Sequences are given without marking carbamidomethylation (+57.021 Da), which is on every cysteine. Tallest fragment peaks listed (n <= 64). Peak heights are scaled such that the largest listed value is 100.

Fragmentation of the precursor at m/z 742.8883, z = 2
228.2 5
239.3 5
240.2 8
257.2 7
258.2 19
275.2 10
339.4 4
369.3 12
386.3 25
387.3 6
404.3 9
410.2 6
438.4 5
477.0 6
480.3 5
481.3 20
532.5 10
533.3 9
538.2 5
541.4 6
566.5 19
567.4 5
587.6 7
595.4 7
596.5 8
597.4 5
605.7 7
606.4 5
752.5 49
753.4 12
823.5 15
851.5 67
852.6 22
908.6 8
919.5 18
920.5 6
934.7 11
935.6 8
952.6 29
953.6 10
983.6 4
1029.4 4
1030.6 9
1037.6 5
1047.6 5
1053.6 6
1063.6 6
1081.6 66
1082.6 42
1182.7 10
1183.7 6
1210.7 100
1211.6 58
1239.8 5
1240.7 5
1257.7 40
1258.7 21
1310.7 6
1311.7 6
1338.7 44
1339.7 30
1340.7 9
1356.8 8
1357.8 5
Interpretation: ARPIQGEVTEEQK, probability 99%
Modified residues: none
Elemental formula: C62H105N19O23
Calculated monoisotopic mass: 1483.7631 Da
Mass error: -0.7 ppm
Cleavages seen: 9 of 12
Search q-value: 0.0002
Protein: ATP-dependent RNA helicase (rhlB, Q6MHS8)
Position in protein: 66-78
Neutral mass: 1483.762 Da
Order not shown by the fragments: A1-R2, P3-I4, G6-E7
Ion assignments: y2 (275.2), y3 (404.3), y4 (533.3), y8 (919.5), y9 (1047.6), y11 (1257.7), b2 (228.2), b4 (438.4), b5 (566.5), b7 (752.5), b8 (851.5), b9 (952.6), b10 (1081.6), b11 (1210.7), b12 (1338.7), y2-H2O (257.2), y2-NH3 (258.2), y3-H2O (386.3), y9-NH3 (1030.6), b9-H2O (934.7), b10-H2O (1063.6), a6 (595.4), a8 (823.5), a10 (1053.6), a11 (1182.7), a12 (1310.7), b5 isotope (567.4), b7 isotope (753.4), b8 isotope (852.6), y8 isotope (920.5), b9-H2O isotope (935.6), b9 isotope (953.6), b10 isotope (1082.6), b11 isotope (1211.6), y11 isotope (1258.7), b12 isotope (1339.7)

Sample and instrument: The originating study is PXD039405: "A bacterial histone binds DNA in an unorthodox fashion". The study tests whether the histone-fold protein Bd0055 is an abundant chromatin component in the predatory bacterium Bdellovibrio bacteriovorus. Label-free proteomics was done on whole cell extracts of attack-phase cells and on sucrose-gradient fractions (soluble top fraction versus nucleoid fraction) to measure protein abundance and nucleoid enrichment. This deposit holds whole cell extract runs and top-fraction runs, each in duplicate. Sample conditions: organism: Bdellovibrio bacteriovorus; material: cells; extract: sucrose gradient top fraction (soluble cytosolic proteins); method: LTQ Orbitrap Velos, CID, 120 min stepped gradient. Peptides were produced with trypsin as the protease. The experiment used CID for fragmentation. Fragments were measured at unit resolution, so match them within 0.5 m/z.